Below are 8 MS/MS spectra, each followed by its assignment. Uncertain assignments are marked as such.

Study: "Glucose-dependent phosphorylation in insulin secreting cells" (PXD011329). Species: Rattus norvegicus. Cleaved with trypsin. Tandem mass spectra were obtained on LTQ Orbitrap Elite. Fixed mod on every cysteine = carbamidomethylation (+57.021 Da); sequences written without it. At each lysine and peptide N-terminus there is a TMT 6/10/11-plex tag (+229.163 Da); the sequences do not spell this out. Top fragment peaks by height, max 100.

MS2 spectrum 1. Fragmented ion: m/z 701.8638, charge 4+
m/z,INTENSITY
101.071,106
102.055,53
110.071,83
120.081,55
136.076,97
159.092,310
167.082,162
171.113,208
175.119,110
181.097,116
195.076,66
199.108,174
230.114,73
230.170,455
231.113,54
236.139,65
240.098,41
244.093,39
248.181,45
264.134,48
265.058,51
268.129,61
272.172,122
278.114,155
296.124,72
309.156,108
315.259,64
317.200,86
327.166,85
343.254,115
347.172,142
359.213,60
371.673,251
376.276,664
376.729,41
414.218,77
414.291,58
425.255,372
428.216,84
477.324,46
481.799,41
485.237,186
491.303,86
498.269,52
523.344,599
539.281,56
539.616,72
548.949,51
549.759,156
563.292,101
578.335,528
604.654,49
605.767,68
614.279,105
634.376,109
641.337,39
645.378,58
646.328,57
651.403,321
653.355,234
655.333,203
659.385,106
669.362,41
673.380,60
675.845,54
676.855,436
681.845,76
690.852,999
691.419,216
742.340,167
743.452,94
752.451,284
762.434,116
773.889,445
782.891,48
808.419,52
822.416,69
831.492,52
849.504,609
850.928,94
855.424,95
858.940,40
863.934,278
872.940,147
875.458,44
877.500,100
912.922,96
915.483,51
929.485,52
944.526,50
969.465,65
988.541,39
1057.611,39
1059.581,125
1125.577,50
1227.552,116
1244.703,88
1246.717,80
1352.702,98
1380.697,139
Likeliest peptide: EASRPPEEPSAPS(ph)PTLPTQFK (prob. 98%)
Chemical formula: C116[13C]8H197N28[15N]2O41P | Precursor error: +2.2 ppm | From protein: Wolf-Hirschhorn syndrome candidate 2 (Human) (Nelfa, Q5U2N1) | Order not fixed by the main ion series: A2-R4, P5-E8, P9-S10, P12-T15
Fragment annotation:
ion	m/z
imm Q	101.071
imm E	102.055
imm F	120.081
internal PT-CO	171.113
internal PT-H2O	181.097
internal PT	199.108
internal TQ	230.114
cleaved tag	230.170
internal PS(ph)	265.058
internal PTQ-H2O	309.156
internal PTQ	327.166
b1	359.213
y1	376.276
y4²⁺	376.729
y5²⁺	425.255
y6²⁺	481.799
y2	523.344
b8²⁺	563.292
y3-NH3	634.376
b10-H2O²⁺	646.328
y3	651.403
b10²⁺	655.333
b4	673.380
b11-H2O²⁺	681.845
b11²⁺	690.852
y4	752.451
b13-H3PO4²⁺	773.889
b14-H3PO4²⁺	822.416
y5-H2O	831.492
y5	849.504
b15-H3PO4²⁺	872.940
b15-H2O²⁺	912.922
b16-H3PO4²⁺	929.485
b8	1125.577
a11	1352.702
b11	1380.697

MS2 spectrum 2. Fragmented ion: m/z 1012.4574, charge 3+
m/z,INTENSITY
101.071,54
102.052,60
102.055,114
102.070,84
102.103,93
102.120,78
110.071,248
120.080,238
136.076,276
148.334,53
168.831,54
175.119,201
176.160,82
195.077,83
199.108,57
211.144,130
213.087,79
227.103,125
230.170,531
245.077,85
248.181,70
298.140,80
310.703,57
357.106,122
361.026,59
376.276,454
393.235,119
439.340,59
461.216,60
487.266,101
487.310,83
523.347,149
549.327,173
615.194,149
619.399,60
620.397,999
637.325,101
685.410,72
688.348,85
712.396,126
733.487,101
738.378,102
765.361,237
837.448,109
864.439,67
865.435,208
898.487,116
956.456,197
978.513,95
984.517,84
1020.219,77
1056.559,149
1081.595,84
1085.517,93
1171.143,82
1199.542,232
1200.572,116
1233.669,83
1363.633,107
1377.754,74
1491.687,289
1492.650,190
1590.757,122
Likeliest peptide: YGVYEDENYEVGS(ph)DDEEIPFK (prob. 65%) / YGVYEDENY(ph)EVGSDDEEIPFK (prob. 35%)
Fragment annotation, assuming the first:
ion	m/z
imm E	102.055
imm F	120.080
imm Y	136.076
cleaved tag	230.170
y3²⁺	310.703
y1	376.276
b1	393.235
y2	523.347
b3	549.327
y3	620.397
b4	712.396
y4	733.487
b6	956.456
b7	1085.517
b8	1199.542

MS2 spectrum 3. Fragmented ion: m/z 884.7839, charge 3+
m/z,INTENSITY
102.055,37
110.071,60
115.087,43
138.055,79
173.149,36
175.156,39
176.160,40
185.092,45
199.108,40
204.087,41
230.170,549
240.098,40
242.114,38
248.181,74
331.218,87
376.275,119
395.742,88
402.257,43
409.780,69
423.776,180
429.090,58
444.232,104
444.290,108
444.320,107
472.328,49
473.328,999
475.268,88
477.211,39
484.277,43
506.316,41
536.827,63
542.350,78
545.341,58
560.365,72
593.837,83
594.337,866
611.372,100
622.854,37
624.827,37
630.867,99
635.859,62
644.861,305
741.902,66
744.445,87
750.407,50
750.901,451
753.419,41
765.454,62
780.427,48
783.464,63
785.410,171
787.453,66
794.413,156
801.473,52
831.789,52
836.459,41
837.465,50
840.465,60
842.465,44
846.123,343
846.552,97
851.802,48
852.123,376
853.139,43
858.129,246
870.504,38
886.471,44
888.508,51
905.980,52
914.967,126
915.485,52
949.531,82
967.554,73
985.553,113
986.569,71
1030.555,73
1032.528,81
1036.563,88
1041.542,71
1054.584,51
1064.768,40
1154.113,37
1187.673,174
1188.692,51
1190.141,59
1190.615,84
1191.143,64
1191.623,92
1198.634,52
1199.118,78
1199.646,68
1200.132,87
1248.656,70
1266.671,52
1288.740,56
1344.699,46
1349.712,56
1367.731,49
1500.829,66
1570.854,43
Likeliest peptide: TASKPEDTPDS(ph)PSGPSSPK (prob. 95%)
Chemical formula: C102[13C]12H186N24[15N]3O42P | Precursor error: -0.0 ppm | Order not fixed by the main ion series: S3-K4, P5-E6, P9-D10, P15-S16
Fragment annotation:
ion	m/z
imm E	102.055
internal PS	185.092
internal TP	199.108
cleaved tag	230.170
internal PSG	242.114
b1	331.218
y1	376.275
b2	402.257
b4²⁺	423.776
y2	473.328
y8-H2O²⁺	484.277
b6²⁺	536.827
y3-H2O	542.350
y3	560.365
b7²⁺	594.337
b8-H2O²⁺	635.859
b8²⁺	644.861
b10-H2O²⁺	741.902
y5	744.445
b10²⁺	750.901
y6-H2O	783.464
b11-H3PO4²⁺	785.410
y6	801.473
b4	846.552
precursor-H3PO4³⁺	852.123
y7-H2O	870.504
y7	888.508
b14-H3PO4²⁺	905.980
y8-H2O	967.554
y8	985.553
b17-H3PO4²⁺	1041.542
y9-H3PO4	1054.584
b7	1187.673
y11-H3PO4	1266.671
b8	1288.740

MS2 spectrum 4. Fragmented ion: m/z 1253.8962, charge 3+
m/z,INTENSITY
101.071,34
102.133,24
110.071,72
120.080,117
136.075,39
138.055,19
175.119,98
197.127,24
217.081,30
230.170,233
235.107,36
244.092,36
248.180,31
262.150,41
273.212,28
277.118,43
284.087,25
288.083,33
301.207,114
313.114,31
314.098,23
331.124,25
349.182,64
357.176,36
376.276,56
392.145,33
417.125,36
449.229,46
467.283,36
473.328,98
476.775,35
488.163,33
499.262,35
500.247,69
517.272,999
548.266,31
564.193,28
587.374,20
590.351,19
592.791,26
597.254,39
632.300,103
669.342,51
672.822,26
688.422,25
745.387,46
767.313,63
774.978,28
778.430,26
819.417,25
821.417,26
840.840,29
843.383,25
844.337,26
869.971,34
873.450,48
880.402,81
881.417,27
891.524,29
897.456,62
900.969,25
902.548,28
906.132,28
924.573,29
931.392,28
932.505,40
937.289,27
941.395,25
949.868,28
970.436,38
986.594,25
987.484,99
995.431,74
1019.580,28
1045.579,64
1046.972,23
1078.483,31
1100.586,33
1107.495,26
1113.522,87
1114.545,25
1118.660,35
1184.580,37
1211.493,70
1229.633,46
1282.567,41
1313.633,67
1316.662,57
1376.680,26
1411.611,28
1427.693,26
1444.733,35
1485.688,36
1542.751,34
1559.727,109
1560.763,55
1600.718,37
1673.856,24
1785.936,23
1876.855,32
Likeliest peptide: APS(ph)SDLDTDAEGDDFELLDQSELNQLDPASSR (prob. 65%) / APSS(ph)DLDTDAEGDDFELLDQSELNQLDPASSR (prob. 35%)
From protein: Fam134c protein (Retreg3, B2GV94)
Fragment annotation, assuming the first:
ion	m/z
imm Q	101.071
imm F	120.080
y1	175.119
internal DT	217.081
cleaved tag	230.170
internal DQ	244.092
y2	262.150
a1	273.212
internal FE	277.118
internal GDD	288.083
b1	301.207
internal DQS-H2O	313.114
internal DQS	331.124
y3	349.182
internal LDQ	357.176
internal DFE	392.145
internal EGDD	417.125
b3-H3PO4	467.283
y5-H2O	499.262
y5-NH3	500.247
y5	517.272
y6	632.300
b5-H3PO4	669.342
y7	745.387
b5	767.313
y8	873.450
b6	880.402
b7-H3PO4	897.456
y9	987.484
b7	995.431
b9-H3PO4	1113.522
b9	1211.493
y12	1316.662
y13-NH3	1427.693
y14	1559.727

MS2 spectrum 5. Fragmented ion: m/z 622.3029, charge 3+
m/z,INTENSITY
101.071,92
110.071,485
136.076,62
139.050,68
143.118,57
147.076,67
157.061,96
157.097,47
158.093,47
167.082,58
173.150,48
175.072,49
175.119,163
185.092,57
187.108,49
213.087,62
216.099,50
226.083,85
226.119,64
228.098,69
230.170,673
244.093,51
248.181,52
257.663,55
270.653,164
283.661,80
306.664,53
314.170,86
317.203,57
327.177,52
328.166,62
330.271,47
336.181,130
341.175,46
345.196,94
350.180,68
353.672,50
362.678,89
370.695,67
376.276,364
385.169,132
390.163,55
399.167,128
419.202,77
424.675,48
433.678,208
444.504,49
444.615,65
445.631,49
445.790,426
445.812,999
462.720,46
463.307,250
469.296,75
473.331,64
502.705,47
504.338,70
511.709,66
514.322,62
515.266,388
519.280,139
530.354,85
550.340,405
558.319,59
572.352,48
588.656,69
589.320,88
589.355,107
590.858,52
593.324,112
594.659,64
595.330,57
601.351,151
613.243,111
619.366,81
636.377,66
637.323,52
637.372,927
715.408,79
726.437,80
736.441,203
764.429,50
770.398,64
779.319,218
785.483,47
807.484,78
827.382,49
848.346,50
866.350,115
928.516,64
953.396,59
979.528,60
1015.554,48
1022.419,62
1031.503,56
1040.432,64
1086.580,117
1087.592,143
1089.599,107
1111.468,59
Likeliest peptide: DTS(ph)PSSSSAVSSSK (prob. 85%) / DT(ph)SPSSSSAVSSSK (prob. 15%)
Chemical formula: C67[13C]8H128N17[15N]2O33P | Precursor error: +0.0 ppm | From protein: Periphilin 1 (Pphln1, A0A8I6A7X8) | Order not fixed by the main ion series: T2-S3, P4-S8
Fragment annotation, assuming the first:
ion	m/z
cleaved tag	230.170
a1	317.203
b1	345.196
y1	376.276
y2	463.307
b3-H3PO4	515.266
y3	550.340
b3	613.243
y4-H2O	619.366
y4	637.372
y5	736.441
b5-H2O	779.319
y6	807.484
b6-H2O	866.350

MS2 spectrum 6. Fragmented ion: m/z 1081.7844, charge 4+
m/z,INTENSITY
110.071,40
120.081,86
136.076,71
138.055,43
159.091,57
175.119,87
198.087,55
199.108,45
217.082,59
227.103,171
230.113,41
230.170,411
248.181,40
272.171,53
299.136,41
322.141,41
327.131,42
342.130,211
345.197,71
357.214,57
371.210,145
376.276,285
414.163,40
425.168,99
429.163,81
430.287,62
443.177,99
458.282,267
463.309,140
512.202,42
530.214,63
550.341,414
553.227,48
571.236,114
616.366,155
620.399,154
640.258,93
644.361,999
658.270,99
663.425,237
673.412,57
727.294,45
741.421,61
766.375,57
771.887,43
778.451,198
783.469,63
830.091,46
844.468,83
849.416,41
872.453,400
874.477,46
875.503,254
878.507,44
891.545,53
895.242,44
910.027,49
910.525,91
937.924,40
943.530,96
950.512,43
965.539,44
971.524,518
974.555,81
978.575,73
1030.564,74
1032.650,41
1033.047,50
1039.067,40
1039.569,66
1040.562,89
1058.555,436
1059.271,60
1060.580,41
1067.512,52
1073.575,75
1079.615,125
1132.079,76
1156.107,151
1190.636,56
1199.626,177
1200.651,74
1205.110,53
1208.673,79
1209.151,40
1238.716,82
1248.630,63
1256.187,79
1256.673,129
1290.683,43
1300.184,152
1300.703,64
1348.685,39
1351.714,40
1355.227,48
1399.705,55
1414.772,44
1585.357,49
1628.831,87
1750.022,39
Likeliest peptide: DLWPMVSPEDTQSLSFSEES(ph)PSKETSLDISSK (prob. 90%) / DLWPMVSPEDTQSLSFS(ph)EESPSKETSLDISSK (prob. 5%)
Chemical formula: C177[13C]12H299N39[15N]3O68PS | Precursor error: +1.9 ppm | Order not fixed by the main ion series: P8-Q12, S13-L14, F16-S20, P21-S22
Fragment annotation, assuming the first:
ion	m/z
imm F	120.081
imm W	159.091
internal PE-CO	199.108
internal DT	217.082
internal PE	227.103
internal TQ	230.113
cleaved tag	230.170
internal SFS	322.141
internal PED	342.130
b1	345.197
y1	376.276
internal SPED	429.163
a2	430.287
internal PEDT	443.177
b2	458.282
y2	463.309
y3	550.341
internal PEDTQ	571.236
a3	616.366
b3	644.361
internal PEDTQS	658.270
y4	663.425
b4	741.421
y5	778.451
y10²⁺	783.469
b5	872.453
y12²⁺	875.503
y6	891.545
y13-H3PO4²⁺	910.027
y13-H3PO4²⁺+i	910.525
a6	943.530
b6	971.524
y7	978.575
a7	1030.564
y15-H3PO4²⁺	1039.067
y15-H3PO4²⁺+i	1039.569
b7	1058.555
y8	1079.615
y17-H3PO4²⁺	1156.107
y9-H2O	1190.636
y18-H3PO4²⁺	1199.626
y17²⁺	1205.110
y9	1208.673
y18²⁺	1248.630
y20²⁺	1348.685
y12	1750.022

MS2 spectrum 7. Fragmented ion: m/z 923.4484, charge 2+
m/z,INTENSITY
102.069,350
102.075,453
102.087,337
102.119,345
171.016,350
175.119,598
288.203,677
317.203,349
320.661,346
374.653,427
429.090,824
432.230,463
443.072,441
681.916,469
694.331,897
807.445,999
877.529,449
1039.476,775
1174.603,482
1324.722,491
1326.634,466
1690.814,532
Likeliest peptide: SDFDMVDYLNELR (prob. 99%)
Chemical formula: C78[13C]4H125N18[15N]O27S | Precursor error: +0.3 ppm | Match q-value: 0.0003 | From protein: Importin subunit beta-1 (Kpnb1, P52296) | Order not fixed by the main ion series: F3-D4, M5-D7, Y8-E11
Fragment annotation:
ion	m/z
y1	175.119
y2	288.203
b1	317.203
b2	432.230
b4	694.331
y6	807.445
b7	1039.476

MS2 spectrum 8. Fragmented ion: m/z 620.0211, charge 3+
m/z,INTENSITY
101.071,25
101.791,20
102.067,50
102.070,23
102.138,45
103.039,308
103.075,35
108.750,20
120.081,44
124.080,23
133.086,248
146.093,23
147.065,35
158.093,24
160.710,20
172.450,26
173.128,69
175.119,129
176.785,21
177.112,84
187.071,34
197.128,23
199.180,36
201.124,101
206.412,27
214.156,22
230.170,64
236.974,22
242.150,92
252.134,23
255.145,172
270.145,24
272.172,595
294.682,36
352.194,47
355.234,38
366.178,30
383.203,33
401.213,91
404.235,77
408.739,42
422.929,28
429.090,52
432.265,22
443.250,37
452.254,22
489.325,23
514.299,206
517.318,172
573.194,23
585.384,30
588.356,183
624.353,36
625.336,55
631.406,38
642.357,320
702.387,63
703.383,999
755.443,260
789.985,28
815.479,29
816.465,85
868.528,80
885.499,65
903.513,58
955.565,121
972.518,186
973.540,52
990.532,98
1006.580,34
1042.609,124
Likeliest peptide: SSLADISSLLQIEPR (prob. 99%)
Chemical formula: C78[13C]4H141N20[15N]O27 | Precursor error: +0.2 ppm | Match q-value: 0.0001 | From protein: Mitochondrial import receptor subunit TOM34 (Tomm34, Q3KRD5) | Order not fixed by the main ion series: S1-S2
Fragment annotation:
ion	m/z
imm Q	101.071
y1-NH3	158.093
internal SL-CO	173.128
y1	175.119
internal AD	187.071
internal SL	201.124
internal LQ-CO	214.156
cleaved tag	230.170
internal LQ	242.150
y2-NH3	255.145
y2	272.172
internal LLQ	355.234
y3-H2O	383.203
y3	401.213
b2	404.235
a3	489.325
y4	514.299
b3	517.318
b4	588.356
y5-H2O	624.353
y5-NH3	625.336
y5	642.357
b5	703.383
y6	755.443
b6	816.465
y7	868.528
y8	955.565
b8-H2O	972.518
b8	990.532